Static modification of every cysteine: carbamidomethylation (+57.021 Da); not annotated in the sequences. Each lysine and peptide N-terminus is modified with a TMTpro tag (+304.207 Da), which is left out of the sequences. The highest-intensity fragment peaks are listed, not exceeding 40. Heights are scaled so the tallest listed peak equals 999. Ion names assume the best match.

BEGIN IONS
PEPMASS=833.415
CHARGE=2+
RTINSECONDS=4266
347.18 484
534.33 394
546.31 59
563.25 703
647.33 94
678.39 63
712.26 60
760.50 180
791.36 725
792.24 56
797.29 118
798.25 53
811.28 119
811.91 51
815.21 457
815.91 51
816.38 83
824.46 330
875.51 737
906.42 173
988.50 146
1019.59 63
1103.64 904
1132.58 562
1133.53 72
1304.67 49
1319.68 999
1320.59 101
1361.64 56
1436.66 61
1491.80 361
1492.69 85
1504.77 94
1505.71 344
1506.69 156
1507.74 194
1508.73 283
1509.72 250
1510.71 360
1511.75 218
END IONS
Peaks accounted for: 347.18 y3 | 534.33 b3 | 546.31 y5-NH3 | 563.25 y5 | 647.33 b4 | 678.39 y6 | 760.50 b5 | 791.36 y7 | 792.24 y7 isotope | 824.46 prec-H2O++ | 875.51 b6 | 906.42 y8 | 988.50 b7 | 1019.59 y9 | 1103.64 b8 | 1132.58 y10 | 1133.53 y10 isotope | 1304.67 y12 | 1319.68 b10 | 1320.59 b10 isotope | 1491.80 b12 | 1492.69 b12 isotope
Potential peptides:
1. GGDLLDIDTDGDR | 0.99
Formula: C62[13C]7H113N17[15N]2O28 | Theoretical neutral mass: 1664.8178 Da | Share of listed intensity explained: 71% | Bonds covered: 9 of 12 | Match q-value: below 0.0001 | Taxon: Streptomyces formicae | Stretches of unproven order: G2-D3, T9-D10, G11-D12

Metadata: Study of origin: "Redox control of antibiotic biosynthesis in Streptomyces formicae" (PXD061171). Taxonomy: Streptomyces formicae. The digesting enzyme was trypsin. MS instrument: Orbitrap Eclipse | fragmentation: CID. Low-resolution MS/MS; allow 0.5 m/z on fragment masses.